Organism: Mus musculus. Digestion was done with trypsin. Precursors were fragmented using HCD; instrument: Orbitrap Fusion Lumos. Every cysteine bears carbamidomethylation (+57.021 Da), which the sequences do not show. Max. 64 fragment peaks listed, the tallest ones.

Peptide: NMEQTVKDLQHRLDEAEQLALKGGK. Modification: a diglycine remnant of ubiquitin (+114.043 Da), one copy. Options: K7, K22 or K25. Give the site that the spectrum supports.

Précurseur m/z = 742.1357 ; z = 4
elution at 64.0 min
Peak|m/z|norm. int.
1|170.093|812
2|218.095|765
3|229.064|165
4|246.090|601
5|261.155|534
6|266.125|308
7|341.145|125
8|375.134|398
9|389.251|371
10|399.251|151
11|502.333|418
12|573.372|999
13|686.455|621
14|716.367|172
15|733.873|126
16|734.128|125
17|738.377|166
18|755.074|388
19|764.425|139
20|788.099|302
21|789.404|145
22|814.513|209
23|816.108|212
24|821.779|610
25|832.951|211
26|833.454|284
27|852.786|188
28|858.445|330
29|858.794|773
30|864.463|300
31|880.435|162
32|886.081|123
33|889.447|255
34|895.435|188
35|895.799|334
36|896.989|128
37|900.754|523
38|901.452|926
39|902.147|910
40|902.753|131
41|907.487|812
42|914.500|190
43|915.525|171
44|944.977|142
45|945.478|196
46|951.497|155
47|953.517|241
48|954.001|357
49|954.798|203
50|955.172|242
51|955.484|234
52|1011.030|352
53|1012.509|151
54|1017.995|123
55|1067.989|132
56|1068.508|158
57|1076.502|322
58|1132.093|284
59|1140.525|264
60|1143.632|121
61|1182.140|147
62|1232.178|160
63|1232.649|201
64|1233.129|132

K7, not K22, is consistent with y5 at 502.333, y6 at 573.372 and y7 at 686.455. Checked against y5 at 502.333, y6 at 573.372 and y7 at 686.455: K7 fits, no fit for K25. The site is K7, that is, NMEQTVK[GG]DLQHRLDEAEQLALKGGK.

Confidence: confident
Ions assigned:
ion	m/z
a2	218.095
b2-NH3	229.064
b2	246.090
y3	261.155
int. QH	266.125
b3	375.134
y4	389.251
y8-NH3++	399.251
y5	502.333
y6	573.372
y7	686.455
y19+++	755.074
y14++	764.425
y20+++	788.099
y8	814.513
y21+++	821.779
y15++	832.951
y15++ isotope	833.454
y22+++	864.463
y16++	896.989
y23+++	907.487
y17++	953.517
y18++	1011.030
b17-NH3++	1067.989
b17++	1076.502
y19++	1132.093
b18++	1140.525
y11	1143.632
y21++	1232.178